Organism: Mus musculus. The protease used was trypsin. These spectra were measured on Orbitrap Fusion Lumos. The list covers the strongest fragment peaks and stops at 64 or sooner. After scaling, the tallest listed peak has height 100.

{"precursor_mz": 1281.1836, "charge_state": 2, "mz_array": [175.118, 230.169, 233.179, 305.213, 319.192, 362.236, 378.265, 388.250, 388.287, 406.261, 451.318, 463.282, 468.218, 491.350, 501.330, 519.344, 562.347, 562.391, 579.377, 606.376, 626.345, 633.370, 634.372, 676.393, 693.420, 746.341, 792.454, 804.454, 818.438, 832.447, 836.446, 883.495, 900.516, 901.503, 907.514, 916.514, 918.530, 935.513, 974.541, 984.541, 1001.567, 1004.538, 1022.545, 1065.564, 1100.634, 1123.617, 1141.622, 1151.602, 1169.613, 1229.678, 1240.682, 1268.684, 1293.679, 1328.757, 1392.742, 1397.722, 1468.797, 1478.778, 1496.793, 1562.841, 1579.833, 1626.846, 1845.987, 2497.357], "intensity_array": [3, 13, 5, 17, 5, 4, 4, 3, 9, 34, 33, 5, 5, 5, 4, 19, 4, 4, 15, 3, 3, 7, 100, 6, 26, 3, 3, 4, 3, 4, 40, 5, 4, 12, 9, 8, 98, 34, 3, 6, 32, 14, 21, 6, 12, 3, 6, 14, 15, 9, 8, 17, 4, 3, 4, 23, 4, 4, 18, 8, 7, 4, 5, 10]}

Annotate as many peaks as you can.
451.318 = y1+ +K[TMTpro] | 579.377 = y2+ +Q | 693.420 = y3+ +N | 918.530 = y5+ +PQ | 1065.564 = y6+ +M[Oxidation] | 1293.679 = y8+ +EV | 1392.742 = y9+ +V | 1626.846 = y11+ +SF | 406.261 = b1+ +[TMTpro]-T | 519.344 = b2+ +I | 634.372 = b3+ +D | 836.446 = b4+ +W[Oxidation] | 935.513 = b5+ +V | 1022.545 = b6+ +S | 1169.613 = b7+ +F | 1268.684 = b8+ +V | 1397.722 = b9+ +E | 1496.793 = b10+ +V | 562.347 = y2-NH3+ | 676.393 = y3-NH3+ | 804.454 = y4-NH3+ | 901.503 = y5-NH3+ | 1001.567 = y6-CH4SO+ | 1100.634 = y7-CH4SO+ | 1229.678 = y8-CH4SO+ | 1562.841 = y11-CH4SO+ | 501.330 = b2-H2O+ | 818.438 = b4-H2O+ | 1004.538 = b6-H2O+ | 1151.602 = b7-H2O+ | 1478.778 = b10-H2O+ | 1579.833 = b11-CH4SO+ | 378.265 = a1+ | 491.350 = a2+ | 606.376 = a3+ | 907.514 = a5+ | 1141.622 = a7+ | 1240.682 = a8+ | 1468.797 = a10+ | 468.218 = internal PQNQ | 305.213 = whole tag

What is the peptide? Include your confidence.
[TMTpro]-TIDW[Oxidation]VSFVEVM[Oxidation]PQNQK[TMTpro] [90%]

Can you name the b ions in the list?
b1, b2, b3, b4, b5, b6, b7, b8, b9 and b10.